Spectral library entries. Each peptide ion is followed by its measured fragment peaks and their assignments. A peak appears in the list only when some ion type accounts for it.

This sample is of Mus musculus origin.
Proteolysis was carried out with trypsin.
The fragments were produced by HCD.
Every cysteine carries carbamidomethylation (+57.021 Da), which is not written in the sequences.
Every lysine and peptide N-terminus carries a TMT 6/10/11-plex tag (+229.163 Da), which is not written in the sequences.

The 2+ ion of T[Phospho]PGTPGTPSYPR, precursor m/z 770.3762
(112.09 16%) Imm-R-NH3
(136.08 23%) Imm-Y
(158.09 5%) y1-NH3
(175.12 32%) y1
(230.17 61%) whole tag
(238.12 16%) internal PGT-H2O
(255.15 37%) y2-NH3
(256.13 8%) internal PGT
(272.17 22%) y2
(411.19 32%) b1
(602.30 6%) y5-NH3
(619.32 18%) y5
(648.30 5%) b4-H2O
(720.38 6%) y6
(721.39 70%) p-H3PO4 2+
(874.45 56%) y8
(1032.52 12%) y10
(1111.55 10%) y11-H2O
(1129.57 100%) y11
Confidence: firm, 99%